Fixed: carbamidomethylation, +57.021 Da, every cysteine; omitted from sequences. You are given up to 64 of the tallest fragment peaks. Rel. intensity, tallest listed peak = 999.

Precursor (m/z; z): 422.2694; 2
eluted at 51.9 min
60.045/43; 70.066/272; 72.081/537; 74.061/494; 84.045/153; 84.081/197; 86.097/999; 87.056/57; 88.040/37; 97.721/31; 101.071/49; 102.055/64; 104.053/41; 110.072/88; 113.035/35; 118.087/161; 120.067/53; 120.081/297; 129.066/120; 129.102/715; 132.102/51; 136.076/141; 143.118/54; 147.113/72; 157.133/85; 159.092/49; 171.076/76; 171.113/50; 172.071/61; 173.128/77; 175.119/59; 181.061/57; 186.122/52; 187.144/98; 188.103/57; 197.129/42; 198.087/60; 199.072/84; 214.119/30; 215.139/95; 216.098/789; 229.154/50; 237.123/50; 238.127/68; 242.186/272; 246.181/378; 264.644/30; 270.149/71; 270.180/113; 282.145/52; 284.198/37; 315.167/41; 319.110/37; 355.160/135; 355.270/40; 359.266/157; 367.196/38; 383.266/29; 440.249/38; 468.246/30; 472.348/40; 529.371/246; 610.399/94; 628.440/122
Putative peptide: TNVGILKV, very strong
Modifications: none; Monoisotopic mass: 842.5226 Da; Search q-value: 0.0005; Protein match: Desmoglein-1 (DSG1, Q02413); Species: Homo sapiens; Measured neutral mass: 842.524 Da; Order not fixed by the main ion series: T1-N2
Peak labels:
86.097,imm L/I
216.098,b2
72.081,imm V
74.061,a1
246.181,y2
242.186,LK internal
529.371,y5
84.081,imm K-NH3
118.087,y1
359.266,y3
355.160,b4-NH3
628.440,y6
270.180,VGI internal
199.072,b2-NH3
198.087,b2-H2O
188.103,a2
87.056,imm N
143.118,GI-CO internal
186.122,NV-CO internal
229.154,y2-NH3
171.113,GI internal
315.167,b3
355.270,ILK internal
472.348,y4
284.198,GIL internal
468.246,b5-NH3
214.119,NV internal
383.266,VGIL internal

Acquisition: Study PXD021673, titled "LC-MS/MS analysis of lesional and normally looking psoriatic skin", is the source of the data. Sample origin: Homo sapiens. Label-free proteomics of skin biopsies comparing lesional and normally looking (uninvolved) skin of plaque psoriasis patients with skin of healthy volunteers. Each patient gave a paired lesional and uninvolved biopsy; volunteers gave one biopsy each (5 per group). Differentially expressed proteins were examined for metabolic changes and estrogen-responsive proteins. Recorded for this sample: material: healthy skin; clinical group: healthy volunteer. Peptides were generated by digestion with trypsin. The instrument was Q Exactive, and the fragmentation method was HCD.